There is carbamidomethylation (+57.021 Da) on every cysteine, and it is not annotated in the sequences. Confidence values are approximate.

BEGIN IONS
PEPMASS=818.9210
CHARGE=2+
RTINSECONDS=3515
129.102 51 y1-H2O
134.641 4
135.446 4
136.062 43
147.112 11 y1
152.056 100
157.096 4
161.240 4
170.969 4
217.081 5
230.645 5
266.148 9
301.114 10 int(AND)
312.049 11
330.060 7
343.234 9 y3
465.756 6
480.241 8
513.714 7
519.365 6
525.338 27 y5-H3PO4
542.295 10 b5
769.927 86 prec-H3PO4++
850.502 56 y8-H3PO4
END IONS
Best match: KLANDFPLDLS(ph)PVK, 90%
Modified residues: phosphorylation on S11 | Elemental formula: C72H118N17O24P | Explained intensity: 53% | Backbone bonds with an ion: 3 of 13 | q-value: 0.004 | Protein match: Zinc finger protein 462 (ZNF462, Q96JM2) | Residues: 678-691 | Measured neutral mass: 1635.827 Da | Residues the ladder does not order: K1-D5, F6-S11, P12-V13

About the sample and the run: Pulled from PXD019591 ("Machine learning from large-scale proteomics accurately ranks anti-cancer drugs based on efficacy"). organism=Homo sapiens. Conditions of this sample: material: cancer cell line. The peptides come from proteins digested with trypsin. MS/MS acquired on Q Exactive Plus.